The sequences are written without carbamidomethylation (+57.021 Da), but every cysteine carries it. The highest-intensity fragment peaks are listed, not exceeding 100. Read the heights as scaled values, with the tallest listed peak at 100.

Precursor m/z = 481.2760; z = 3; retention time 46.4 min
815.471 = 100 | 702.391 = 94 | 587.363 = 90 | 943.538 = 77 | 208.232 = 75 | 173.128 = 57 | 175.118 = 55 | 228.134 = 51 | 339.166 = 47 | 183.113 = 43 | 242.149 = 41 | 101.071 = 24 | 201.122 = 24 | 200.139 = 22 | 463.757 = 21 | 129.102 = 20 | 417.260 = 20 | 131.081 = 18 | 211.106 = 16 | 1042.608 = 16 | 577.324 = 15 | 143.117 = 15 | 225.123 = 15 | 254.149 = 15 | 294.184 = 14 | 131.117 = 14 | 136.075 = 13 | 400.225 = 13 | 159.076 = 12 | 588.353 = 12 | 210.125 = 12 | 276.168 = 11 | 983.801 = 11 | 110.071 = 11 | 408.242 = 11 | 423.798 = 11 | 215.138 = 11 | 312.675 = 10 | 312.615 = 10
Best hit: ASLQVQLDAVNKR
Chance of being right: 0.99
Mods: none | Precursor mass error: +0.9 ppm | Share of listed intensity explained: 73% | Source protein: Tripartite motif-containing protein 2 (TRIM2, A0ABI7ZAH0) | Measured neutral mass: 1440.806 Da
Annotated peaks: immonium Q (101.071), a2 (131.081), b2 (159.076), internal SL-28 (173.128), y1 (175.118), internal SL-18 (183.113), internal QV-28 (200.139), internal SL (201.122), internal QV (228.134), internal LQ (242.149), b3-18 (254.149), y5^2+ (294.184), b4 (400.225), y7^2+ (408.242), y3 (417.260), y8-17^2+ (463.757), y10-17^2+ (577.324), y5 (587.363), y6 (702.391), y7 (815.471), y8 (943.538), y9 (1042.608)

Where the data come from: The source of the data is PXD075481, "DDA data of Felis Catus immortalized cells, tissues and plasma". The biological source of the sample is Felis catus. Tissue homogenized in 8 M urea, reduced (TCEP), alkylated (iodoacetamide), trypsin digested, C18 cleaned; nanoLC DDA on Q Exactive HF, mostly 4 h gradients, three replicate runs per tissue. Sample conditions: material: brain tissue; health: healthy. Digestion was done with trypsin. Instrument = Q Exactive HF; fragmentation = HCD.